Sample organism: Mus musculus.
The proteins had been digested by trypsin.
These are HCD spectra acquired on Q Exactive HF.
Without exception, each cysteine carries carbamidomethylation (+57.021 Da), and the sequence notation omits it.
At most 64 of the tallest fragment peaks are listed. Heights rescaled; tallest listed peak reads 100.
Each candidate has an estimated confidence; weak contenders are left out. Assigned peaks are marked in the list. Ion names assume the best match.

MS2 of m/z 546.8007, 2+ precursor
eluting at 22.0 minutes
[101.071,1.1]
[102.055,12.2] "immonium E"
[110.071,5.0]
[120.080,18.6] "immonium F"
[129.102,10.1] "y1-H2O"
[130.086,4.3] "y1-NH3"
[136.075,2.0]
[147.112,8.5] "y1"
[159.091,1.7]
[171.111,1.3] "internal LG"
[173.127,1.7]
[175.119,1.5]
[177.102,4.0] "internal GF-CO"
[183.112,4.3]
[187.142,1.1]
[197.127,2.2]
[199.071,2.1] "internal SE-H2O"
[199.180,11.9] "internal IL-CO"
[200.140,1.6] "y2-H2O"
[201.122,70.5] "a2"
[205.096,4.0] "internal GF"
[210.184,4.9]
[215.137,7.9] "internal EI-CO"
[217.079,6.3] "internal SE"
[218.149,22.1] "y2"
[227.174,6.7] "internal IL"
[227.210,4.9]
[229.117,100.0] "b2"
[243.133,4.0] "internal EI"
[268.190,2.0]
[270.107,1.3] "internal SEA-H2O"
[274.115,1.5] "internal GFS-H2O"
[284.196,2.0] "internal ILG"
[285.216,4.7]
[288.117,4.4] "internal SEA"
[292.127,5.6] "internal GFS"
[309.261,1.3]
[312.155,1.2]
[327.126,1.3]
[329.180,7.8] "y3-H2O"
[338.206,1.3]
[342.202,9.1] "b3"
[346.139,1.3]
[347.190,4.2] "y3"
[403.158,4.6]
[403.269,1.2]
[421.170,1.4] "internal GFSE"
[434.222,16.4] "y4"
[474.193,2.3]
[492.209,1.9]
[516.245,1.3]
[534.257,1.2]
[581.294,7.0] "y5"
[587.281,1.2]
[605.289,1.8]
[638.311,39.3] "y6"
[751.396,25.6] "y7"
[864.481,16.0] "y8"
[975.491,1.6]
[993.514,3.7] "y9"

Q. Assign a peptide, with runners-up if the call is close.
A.
* VEILGFSEAK 99%